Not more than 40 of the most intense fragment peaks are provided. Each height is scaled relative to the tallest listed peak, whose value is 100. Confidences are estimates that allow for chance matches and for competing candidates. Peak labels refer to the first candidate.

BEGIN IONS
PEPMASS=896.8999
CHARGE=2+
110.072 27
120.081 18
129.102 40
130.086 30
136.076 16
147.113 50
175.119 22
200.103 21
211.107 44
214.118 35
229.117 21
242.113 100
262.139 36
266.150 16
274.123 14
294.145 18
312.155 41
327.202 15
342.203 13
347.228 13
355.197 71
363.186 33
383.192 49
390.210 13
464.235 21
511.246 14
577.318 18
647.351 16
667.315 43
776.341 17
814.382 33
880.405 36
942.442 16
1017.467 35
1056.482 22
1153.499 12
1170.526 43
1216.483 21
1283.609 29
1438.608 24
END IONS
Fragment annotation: 147.113 -> y1, 262.139 -> y2, 363.186 -> y3, 464.235 -> y4, 577.318 -> y5, 880.405 -> y8, 1017.467 -> y9, 1438.608 -> y12, 242.113 -> b2, 355.197 -> b3, 776.341 -> b6, 1216.483 -> b10, 129.102 -> y1-H2O, 130.086 -> y1-NH3, 214.118 -> a2, 327.202 -> a3, 229.117 -> int(DL), 274.123 -> int(LC[+57.0215]), 110.072 -> H immonium, 120.081 -> F immonium
Assignment: [+27.9949]-NVLC[+57.0215]NFHGMDLTTDK - strong, 85%
Elemental formula: C75H117N21O26S2; Calculated mass: 1791.7920 Da; Error: -3.8 ppm; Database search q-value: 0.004; Protein match: Small ribosomal subunit protein eS1 (Q95V35); Location: 98-112; Order taken from the database: N1-V2, C4-F6, G8-D10

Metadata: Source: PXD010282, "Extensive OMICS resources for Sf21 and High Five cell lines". The study's record names Spodoptera frugiperda and Trichoplusia ni. Proteolytic enzyme: trypsin. Processing: isotope clusters collapsed and converted to charge 1; other peaks left as measured.